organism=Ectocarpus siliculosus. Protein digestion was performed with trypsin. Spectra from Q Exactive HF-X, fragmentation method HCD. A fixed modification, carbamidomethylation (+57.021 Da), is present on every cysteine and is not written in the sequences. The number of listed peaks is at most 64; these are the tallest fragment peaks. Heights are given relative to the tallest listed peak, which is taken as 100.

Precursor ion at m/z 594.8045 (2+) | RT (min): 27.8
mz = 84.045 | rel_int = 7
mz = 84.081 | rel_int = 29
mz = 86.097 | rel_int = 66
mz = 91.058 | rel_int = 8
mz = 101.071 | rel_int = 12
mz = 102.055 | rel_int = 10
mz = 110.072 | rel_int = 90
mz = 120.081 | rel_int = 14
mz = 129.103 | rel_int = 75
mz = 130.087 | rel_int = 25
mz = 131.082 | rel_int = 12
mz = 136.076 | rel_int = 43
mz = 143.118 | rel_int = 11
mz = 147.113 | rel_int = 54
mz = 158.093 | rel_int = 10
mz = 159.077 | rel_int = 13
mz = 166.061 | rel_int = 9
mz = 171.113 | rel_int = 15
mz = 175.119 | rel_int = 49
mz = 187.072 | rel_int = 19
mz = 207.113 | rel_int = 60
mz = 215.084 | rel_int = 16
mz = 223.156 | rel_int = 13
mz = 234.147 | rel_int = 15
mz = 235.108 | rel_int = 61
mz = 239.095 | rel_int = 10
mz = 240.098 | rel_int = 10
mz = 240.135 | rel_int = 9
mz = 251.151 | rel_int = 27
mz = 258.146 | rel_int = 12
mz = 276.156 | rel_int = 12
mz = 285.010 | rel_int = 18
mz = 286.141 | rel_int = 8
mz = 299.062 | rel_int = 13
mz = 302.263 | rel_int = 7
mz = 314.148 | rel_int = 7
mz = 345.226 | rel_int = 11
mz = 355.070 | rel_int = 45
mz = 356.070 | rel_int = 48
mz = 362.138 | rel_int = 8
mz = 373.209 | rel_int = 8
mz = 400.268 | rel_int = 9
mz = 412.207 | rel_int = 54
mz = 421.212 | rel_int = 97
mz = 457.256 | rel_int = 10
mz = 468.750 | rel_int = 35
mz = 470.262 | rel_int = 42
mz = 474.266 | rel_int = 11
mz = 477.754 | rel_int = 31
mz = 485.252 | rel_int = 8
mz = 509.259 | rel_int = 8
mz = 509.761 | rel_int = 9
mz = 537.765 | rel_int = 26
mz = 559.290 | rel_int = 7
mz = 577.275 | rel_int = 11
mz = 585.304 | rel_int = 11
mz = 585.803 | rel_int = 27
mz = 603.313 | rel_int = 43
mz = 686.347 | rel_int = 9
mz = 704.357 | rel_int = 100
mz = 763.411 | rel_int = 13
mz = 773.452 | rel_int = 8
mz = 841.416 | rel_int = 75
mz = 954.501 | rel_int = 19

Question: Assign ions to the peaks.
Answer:
175.119: y1 +R
345.226: y3 +AV
474.266: y4 +E
603.313: y5 +E
704.357: y6 +T
841.416: y7 +H
421.212: y7++
954.501: y8 +L
477.754: y8++
559.290: y9++ +Y
235.108: b2 +AY
485.252: b4 +LH
158.093: y1-NH3
585.304: y5-H2O
686.347: y6-H2O
412.207: y7-H2O++
468.750: y8-H2O++
207.113: a2
457.256: a4
585.803: precursor-H2O++
143.118: AV-CO internal
171.113: AV internal
223.156: LH-CO internal
251.151: LH internal
84.045: Imm-E-H2O
86.097: Imm-L/I
102.055: Imm-E
110.072: Imm-H
136.076: Imm-Y

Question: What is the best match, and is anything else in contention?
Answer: AYLHTEEAVR
P(correct): 99%
Alternatives: -

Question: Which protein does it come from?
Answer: Magnesium-protoporphyrin IX methyltransferase, putative chloroplast (PPMT, D7FQ20), residues 251 to 260.

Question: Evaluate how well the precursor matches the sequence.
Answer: Using the theoretical m/z of 594.8040, one obtains an error of +0.8 ppm.

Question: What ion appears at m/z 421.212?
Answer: What appears at m/z 421.212 is y7++, namely the last 7 residues (HTEEAVR), charge 2+.